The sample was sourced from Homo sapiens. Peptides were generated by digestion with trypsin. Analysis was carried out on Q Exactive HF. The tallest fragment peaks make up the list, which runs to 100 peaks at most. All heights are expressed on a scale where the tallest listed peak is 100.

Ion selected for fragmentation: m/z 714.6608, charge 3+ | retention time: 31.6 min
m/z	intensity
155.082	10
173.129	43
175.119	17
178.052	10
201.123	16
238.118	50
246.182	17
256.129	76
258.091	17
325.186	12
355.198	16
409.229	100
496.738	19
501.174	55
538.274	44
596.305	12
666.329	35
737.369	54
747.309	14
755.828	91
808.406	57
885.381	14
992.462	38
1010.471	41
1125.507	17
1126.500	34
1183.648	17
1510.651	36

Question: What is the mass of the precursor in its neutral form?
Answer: 2140.961 Da. Working: subtract the proton mass 1.00728 from the m/z, then multiply by 3.

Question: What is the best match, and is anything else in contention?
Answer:
* ATTVTGTPC[Carbamidomethyl]QDW[Oxidation]AAQEPHR (fairly high)

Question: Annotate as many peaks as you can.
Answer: 155.08 is b2-H2O; 173.13 is TV-CO internal; 175.12 is y1; 201.12 is TV internal; 256.13 is b3-H2O; 258.09 is PC[Carbamidomethyl] internal; 355.20 is b4-H2O; 409.23 is y3; 496.74 is y8-H2O(2+); 501.17 is PC[Carbamidomethyl]QD internal; 538.27 is y4; 666.33 is y5; 737.37 is y6; 747.31 is y12-NH3(2+); 755.83 is y12(2+); 808.41 is y7; 885.38 is y15(2+); 992.46 is y8-H2O; 1010.47 is y8; 1125.51 is y9; 1510.65 is y12

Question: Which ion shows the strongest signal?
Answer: The peak at m/z 409.229 comes from y3, that is, the last 3 residues (PHR), charge 1+.